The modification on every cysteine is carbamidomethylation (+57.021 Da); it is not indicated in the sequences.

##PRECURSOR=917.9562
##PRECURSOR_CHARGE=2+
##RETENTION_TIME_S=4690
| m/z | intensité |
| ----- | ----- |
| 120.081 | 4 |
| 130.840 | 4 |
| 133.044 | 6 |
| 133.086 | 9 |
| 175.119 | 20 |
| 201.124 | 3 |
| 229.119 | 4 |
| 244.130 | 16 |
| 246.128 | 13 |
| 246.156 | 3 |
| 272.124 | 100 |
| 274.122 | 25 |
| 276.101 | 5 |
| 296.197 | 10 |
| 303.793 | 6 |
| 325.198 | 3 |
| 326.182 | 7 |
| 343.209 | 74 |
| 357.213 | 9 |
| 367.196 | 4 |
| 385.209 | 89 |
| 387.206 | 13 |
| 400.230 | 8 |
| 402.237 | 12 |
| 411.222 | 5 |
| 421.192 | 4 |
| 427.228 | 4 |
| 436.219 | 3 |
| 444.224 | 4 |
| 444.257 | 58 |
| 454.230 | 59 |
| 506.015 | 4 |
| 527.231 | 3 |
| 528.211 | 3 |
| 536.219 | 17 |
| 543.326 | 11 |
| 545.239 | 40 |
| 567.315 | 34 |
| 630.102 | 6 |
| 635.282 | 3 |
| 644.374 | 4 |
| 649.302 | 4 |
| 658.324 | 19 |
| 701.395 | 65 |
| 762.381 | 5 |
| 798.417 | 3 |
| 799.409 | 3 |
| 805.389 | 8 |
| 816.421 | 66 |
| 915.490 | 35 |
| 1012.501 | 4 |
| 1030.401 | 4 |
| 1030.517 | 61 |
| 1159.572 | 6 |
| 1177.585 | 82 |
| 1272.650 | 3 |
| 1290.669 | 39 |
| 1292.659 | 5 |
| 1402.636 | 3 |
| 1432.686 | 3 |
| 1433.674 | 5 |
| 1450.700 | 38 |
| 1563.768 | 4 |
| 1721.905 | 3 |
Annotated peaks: 175.119 (y1), 246.156 (y2), 343.209 (y3), 444.257 (y4), 543.326 (y5), 644.374 (y6), 701.395 (y7), 816.421 (y8), 915.490 (y9), 1030.517 (y10), 1177.585 (y11), 1290.669 (y12), 1450.700 (y13), 272.124 (b2), 385.209 (b3), 545.239 (b4), 658.324 (b5), 805.389 (b6), 325.198 (y3-H2O), 326.182 (y3-NH3), 427.228 (y4-NH3), 798.417 (y8-H2O), 1012.501 (y10-H2O), 1159.572 (y11-H2O), 1272.650 (y12-H2O), 1432.686 (y13-H2O), 1433.674 (y13-NH3), 367.196 (b3-H2O), 527.231 (b4-H2O), 244.130 (a2), 357.213 (a3), 201.124 (int(TV)), 246.128 (int(LC-CO)), 274.122 (int(LC)), 387.206 (int(ILC)), 421.192 (int(CLF)), 536.219 (int(CLFD)), 120.081 (imm F), 133.044 (imm C(cam))
Possible identities:
- (+43.01)-DILCLFDVDGTVTPAR | fairly high, 85%
- anything else | very low, 15%
Modifications: carbamylation on the N-terminus
Molecular formula: C79H127N21O27S
Monoisotopic mass: 1833.8931 Da
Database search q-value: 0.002
Protein match: Phosphomannomutase (LOC116291174, A0A6P8HNG2)
Residues: 8-23
Measured neutral mass: 1833.898 Da
Residues the ladder does not order: D1-I2

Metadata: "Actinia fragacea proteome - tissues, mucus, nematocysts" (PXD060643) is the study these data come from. Sample origin: Actinia fragacea. The digesting enzyme was trypsin. The peptide ions were fragmented by HCD; the mass spectrometer was Q Exactive HF.